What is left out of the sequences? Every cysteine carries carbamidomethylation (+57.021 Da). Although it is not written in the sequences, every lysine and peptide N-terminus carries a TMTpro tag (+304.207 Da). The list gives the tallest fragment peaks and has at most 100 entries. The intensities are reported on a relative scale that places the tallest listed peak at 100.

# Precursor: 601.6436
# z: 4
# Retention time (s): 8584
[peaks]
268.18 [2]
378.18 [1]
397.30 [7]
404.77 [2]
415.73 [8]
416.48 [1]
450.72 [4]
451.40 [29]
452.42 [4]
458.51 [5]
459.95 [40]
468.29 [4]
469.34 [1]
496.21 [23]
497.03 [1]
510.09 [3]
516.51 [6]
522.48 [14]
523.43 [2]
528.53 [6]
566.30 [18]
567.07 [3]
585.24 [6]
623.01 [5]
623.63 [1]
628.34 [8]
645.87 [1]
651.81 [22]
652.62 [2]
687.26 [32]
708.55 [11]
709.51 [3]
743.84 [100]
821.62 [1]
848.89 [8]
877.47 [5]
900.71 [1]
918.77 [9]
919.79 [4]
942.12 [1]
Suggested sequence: AKPLLLQLPIGEAK (99%)
Elemental formula: C94[13C]21H198N20[15N]6O27
Calculated mass: 2402.5446 Da
Precursor error: +0.3 ppm
Explained intensity: 68%
Bond coverage: 9 of 13
Measured neutral mass: 2402.545 Da
Assigned peaks: 451.40 (y1); 452.42 (y1 iso1); 459.95 (y6 2+); 510.09 (b4 2+); 516.51 (y7 2+); 522.48 (y2); 523.43 (y2 iso1); 623.01 (b6 2+); 687.26 (b7 2+); 708.55 (y4); 709.51 (y4 iso1); 743.84 (b8 2+); 821.62 (y5); 848.89 (b10 2+); 877.47 (b11 2+); 918.77 (y6); 919.79 (y6 iso1)

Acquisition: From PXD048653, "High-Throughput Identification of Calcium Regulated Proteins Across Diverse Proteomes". Sample source (organism): Homo sapiens. Sample conditions: strain: HEK293T; material: cell lysate, soluble fraction after heating; treatment: thermal gradient 42-62 °C (PISA). Enzyme used for proteolysis: trypsin. The instrument in this experiment was Orbitrap Eclipse; ions were fragmented by CID. The fragment scans are low resolution (about ±0.5 m/z).